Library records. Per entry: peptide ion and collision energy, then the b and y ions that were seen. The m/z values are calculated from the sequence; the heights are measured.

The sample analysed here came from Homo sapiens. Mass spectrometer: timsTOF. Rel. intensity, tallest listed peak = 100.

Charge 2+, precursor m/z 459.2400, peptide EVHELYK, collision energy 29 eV
• 310.176;55 = y2
• 366.177;60 = b3
• 423.260;11 = y3
• 495.220;73 = b4
• 552.303;54 = y4
• 608.304;27 = b5
• 689.362;100 = y5
• 771.367;23 = b6
• 788.430;25 = y6

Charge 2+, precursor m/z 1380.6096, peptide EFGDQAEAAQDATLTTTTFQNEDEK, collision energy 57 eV
• 634.268;47 = y5
• 648.262;29 = b6
• 762.326;31 = y6
• 777.305;100 = b7
• 1010.443;28 = y8
• 1447.634;50 = b14

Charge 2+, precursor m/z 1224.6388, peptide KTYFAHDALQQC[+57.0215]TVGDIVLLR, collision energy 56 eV
• 401.287;96 = y3
• 611.319;64 = b5
• 613.440;80 = y5
• 748.378;62 = b6
• 785.488;54 = y7
• 863.405;54 = b7
• 884.556;55 = y8
• 985.604;53 = y9
• 1047.526;100 = b9
• 1145.635;71 = y10

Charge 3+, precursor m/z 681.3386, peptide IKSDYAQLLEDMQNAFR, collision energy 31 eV
• 322.187;60 = y2
• 441.200;68 = y7²⁺
• 444.245;62 = b4
• 460.248;59 = b8²⁺
• 507.267;76 = y4
• 635.326;88 = y5
• 638.825;67 = b11²⁺
• 678.346;56 = b6
• 766.366;57 = y6
• 768.374;67 = b13²⁺
• 806.404;100 = b7
• 881.393;90 = y7
• 919.488;59 = b8
• 1010.436;79 = y8
• 1123.520;21 = y9
• 1236.604;36 = y10

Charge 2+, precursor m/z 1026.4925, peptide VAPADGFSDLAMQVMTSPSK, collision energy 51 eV
• 331.198;100 = y3
• 418.230;64 = y4
• 519.277;66 = y5
• 650.318;40 = y6
• 658.320;46 = b7
• 745.352;76 = b8
• 749.386;40 = y7
• 1079.522;63 = y10
• 1192.606;30 = y11
• 1307.633;41 = y12